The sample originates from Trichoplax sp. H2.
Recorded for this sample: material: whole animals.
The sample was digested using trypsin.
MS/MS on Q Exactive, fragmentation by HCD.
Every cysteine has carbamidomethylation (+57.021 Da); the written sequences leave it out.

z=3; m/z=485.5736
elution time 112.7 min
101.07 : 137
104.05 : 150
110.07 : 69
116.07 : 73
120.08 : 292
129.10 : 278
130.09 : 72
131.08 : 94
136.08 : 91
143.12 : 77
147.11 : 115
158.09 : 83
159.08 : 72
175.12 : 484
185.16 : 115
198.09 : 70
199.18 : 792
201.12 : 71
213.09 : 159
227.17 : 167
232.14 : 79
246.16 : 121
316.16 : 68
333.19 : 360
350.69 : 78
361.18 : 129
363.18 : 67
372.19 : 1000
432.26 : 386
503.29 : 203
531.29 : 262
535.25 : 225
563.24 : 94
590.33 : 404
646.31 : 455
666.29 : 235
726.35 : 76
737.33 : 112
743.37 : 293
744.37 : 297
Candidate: KGFSDMAQSAVTGR
How sure: confident, 99%
Other contenders: none
Mods: none
Elemental formula: C60H99N19O21S
Theoretical neutral mass: 1453.6984 Da
Mass error: +0.4 ppm
Neutral mass: 1453.699 Da
Order taken from the database: K1-F3, S4-D5, V11-T12
Fragment matches: {"101.07": "imm Q", "104.05": "imm M", "120.08": "imm F", "158.09": "y1-NH3", "175.12": "y1", "232.14": "y2", "333.19": "b3", "350.69": "y7-H2O++", "432.26": "y4", "503.29": "y5", "535.25": "b5", "590.33": "y6", "666.29": "b6", "737.33": "b7"}